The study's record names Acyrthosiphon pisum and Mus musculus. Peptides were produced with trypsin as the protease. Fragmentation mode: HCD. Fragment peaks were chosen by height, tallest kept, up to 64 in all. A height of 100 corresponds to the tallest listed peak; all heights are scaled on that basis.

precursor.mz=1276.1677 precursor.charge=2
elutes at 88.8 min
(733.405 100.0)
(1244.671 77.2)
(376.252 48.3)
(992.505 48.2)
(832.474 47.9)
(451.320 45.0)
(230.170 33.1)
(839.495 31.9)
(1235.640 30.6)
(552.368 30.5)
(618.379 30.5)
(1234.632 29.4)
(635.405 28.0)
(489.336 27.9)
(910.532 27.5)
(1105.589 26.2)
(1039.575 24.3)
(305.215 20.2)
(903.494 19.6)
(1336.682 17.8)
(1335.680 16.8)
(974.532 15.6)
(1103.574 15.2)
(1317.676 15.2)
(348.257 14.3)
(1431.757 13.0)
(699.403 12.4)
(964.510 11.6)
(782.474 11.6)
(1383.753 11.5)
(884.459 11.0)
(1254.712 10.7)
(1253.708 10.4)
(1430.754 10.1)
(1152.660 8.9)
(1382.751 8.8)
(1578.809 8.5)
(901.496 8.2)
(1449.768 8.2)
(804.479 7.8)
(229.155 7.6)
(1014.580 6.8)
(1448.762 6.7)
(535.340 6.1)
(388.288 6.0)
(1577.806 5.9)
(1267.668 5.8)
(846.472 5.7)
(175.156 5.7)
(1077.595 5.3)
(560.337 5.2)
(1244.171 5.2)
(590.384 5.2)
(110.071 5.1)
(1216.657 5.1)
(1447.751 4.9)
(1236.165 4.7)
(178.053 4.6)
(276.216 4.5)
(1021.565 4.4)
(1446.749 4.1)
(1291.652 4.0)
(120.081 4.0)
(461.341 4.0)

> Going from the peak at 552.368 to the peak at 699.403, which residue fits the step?
Taking the difference yields 147.035, in agreement with methionine (M) with oxidation, residue mass 147.035.

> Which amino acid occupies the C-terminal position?
The residue is lysine (K).

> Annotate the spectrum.
y1 +K[TMTpro] at 451.32, y2 +T at 552.37, y3 +M[Oxidation] at 699.40, y4 +F at 846.47, y5 +G at 903.49, y6 +A at 974.53, y7 +E at 1103.57, y8 +I at 1216.66, y10 +ET at 1446.75, b1 +[TMTpro]-A at 376.25, b2 +L at 489.34, b3 +E at 618.38, b4 +D at 733.41, b5 +V at 832.47, b6 +C[Carbamidomethyl] at 992.51, b7 +I at 1105.59, b8 +E at 1234.63, b9 +T at 1335.68, b10 +I at 1448.76, b11 +E at 1577.81, y2-NH3 at 535.34, y3-CH4SO at 635.41, y4-CH4SO at 782.47, y5-CH4SO at 839.50, y6-CH4SO at 910.53, y7-CH4SO at 1039.58, y8-CH4SO at 1152.66, y9-CH4SO at 1253.71, y10-CH4SO at 1382.75, b9-H2O at 1317.68, b10-H2O at 1430.75, a1 at 348.26, a2 at 461.34, a3 at 590.38, a5 at 804.48, a6 at 964.51, a7 at 1077.60, parent-CH4SO++ at 1244.17, Imm-F at 120.08, intact tag at 305.22, b8 M+1 at 1235.64, y9-CH4SO M+1 at 1254.71, b9 M+1 at 1336.68, y10-CH4SO M+1 at 1383.75, b10-H2O M+1 at 1431.76, y10 M+1 at 1447.75, b10 M+1 at 1449.77, b11 M+1 at 1578.81

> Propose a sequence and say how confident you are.
[TMTpro]-ALEDVC[Carbamidomethyl]IETIEAGFM[Oxidation]TK[TMTpro] (confidence 99%)

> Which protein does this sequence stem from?
Isocitrate dehydrogenase [NADP] cytoplasmic (Idh1, O88844, Mus musculus), residues 358 to 374.

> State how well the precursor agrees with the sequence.
The computed m/z is 1276.1676; the error is therefore +0.1 ppm.

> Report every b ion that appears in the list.
b1, b2, b3, b4, b5, b6, b7, b8, b9, b10 and b11.

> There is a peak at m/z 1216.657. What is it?
m/z 1216.657 = y8; the last 8 residues (IEAGFMTK), charge 1+.